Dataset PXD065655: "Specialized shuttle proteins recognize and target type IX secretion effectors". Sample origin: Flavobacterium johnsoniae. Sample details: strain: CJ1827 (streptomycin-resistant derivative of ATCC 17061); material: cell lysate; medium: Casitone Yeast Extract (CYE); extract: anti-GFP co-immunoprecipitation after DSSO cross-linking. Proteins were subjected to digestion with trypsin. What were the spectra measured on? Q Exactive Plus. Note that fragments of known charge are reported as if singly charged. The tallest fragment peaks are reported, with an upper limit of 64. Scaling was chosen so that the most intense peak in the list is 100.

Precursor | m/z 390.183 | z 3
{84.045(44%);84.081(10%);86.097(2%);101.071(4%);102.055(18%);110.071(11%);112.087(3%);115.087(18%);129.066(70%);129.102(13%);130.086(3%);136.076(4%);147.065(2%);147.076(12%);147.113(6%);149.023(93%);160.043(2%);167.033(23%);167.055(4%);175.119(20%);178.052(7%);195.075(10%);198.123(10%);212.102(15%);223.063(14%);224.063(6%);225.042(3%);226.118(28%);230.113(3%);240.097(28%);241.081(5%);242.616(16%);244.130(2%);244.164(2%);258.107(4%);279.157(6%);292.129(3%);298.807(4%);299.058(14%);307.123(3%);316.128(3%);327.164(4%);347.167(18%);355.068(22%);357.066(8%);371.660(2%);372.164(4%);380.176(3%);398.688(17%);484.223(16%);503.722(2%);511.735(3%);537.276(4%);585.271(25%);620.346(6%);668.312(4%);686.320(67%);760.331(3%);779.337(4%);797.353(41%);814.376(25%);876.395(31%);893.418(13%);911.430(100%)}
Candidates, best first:
#1 EQPQTTHGDR - confident, 99%
PTMs: none; Monoisotopic mass: 1167.5269 Da; Intensity explained: 54%; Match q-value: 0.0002; Protein's organism: Flavobacterium johnsoniae; Measured neutral mass: 1167.527 Da; Order not fixed by the main ion series: E1-Q2, G8-D9
Peak assignments: {"84.045": "imm(E-H2O)", "101.071": "imm(Q)", "102.055": "a(1)", "110.071": "imm(H)", "112.087": "imm(R-NH3)", "175.119": "y(1)", "198.123": "int. QP-CO", "226.118": "int. QP", "230.113": "a(2)", "240.097": "b(2)-H2O", "241.081": "b(2)-NH3", "242.616": "y(4)^2", "258.107": "b(2)", "327.164": "a(3)", "347.167": "y(3)", "398.688": "y(7)-H2O^2", "484.223": "y(4)", "511.735": "y(9)-NH3^2", "585.271": "y(5)", "668.312": "y(6)-H2O", "686.320": "y(6)", "797.353": "y(7)-NH3", "814.376": "y(7)", "893.418": "y(8)-H2O", "911.430": "y(8)"}